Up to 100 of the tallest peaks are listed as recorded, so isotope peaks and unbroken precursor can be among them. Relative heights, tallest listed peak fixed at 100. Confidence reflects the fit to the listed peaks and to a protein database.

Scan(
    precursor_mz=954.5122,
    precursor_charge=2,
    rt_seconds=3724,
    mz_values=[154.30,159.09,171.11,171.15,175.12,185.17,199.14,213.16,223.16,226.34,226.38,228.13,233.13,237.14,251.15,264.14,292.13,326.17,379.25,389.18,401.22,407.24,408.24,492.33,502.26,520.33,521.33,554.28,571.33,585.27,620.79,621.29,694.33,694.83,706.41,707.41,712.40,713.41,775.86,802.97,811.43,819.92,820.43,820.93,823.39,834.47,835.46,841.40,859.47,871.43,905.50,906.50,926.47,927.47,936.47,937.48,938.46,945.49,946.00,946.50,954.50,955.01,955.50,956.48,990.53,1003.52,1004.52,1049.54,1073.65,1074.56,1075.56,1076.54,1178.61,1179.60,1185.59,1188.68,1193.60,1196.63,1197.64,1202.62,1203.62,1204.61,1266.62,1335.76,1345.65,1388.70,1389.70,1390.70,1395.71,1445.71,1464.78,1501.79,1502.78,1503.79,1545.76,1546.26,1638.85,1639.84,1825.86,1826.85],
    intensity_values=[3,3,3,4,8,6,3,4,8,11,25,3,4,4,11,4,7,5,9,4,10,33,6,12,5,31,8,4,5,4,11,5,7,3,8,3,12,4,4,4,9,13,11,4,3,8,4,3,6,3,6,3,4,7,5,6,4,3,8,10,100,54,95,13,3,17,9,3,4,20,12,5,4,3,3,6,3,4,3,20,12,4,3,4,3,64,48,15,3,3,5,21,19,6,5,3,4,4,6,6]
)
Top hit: GLVHIWQAGSFPITPER
Match probability: 0.99
Mods: none
Molecular formula: C89H134N24O23
Monoisotopic mass: 1907.0054 Da
Explained intensity: 53%
Order taken from the database: G1-L2, P12-I13, P15-E16
Fragment ions: y1 at 175.12; y3 at 401.22; y4 at 502.26; y6 at 712.40; y7 at 859.47; y8 at 946.50; y9 at 1003.52; y10 at 1074.56; y11 at 1202.62; y12 at 1388.70; y13 at 1501.79; y14 at 1638.85; y14(2+) at 819.92; b2 at 171.11; b4 at 407.24; b5 at 520.33; b6 at 706.41; b7 at 834.47; b8 at 905.50; b11 at 1196.63; y11-NH3 at 1185.59; b11-H2O at 1178.61; a4 at 379.25; a5 at 492.33; precursor-NH3(2+) at 946.00; LV-CO internal at 185.17; LV internal at 213.16; HI-CO internal at 223.16; VH internal at 237.14; HI internal at 251.15; GSF internal at 292.13; GSFP internal at 389.18; immonium W at 159.09; b4+i at 408.24; b5+i at 521.33; b6+i at 707.41; y6+i at 713.41; y14(2+)+i at 820.43; y14(2+)+2i at 820.93; b8+i at 906.50; y9+i at 1004.52; y10+i at 1075.56; b11-H2O+i at 1179.60; b11+i at 1197.64; y11+i at 1203.62; y11+2i at 1204.61; y12+i at 1389.70; y12+2i at 1390.70; y13+i at 1502.78; y13+2i at 1503.79; y14+i at 1639.84

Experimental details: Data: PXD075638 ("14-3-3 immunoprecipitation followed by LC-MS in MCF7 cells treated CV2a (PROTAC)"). The analysed material came from Homo sapiens. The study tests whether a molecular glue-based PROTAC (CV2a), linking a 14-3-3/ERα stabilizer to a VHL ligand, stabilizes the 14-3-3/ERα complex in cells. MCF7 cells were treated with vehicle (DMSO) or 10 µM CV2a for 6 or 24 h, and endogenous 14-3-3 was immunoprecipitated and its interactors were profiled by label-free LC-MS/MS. Sample conditions: strain: MCF7; material: cells; extract: pan-14-3-3 immunoprecipitation. The protease here was trypsin. Which instrument and fragmentation? Orbitrap Exploris 480 and HCD.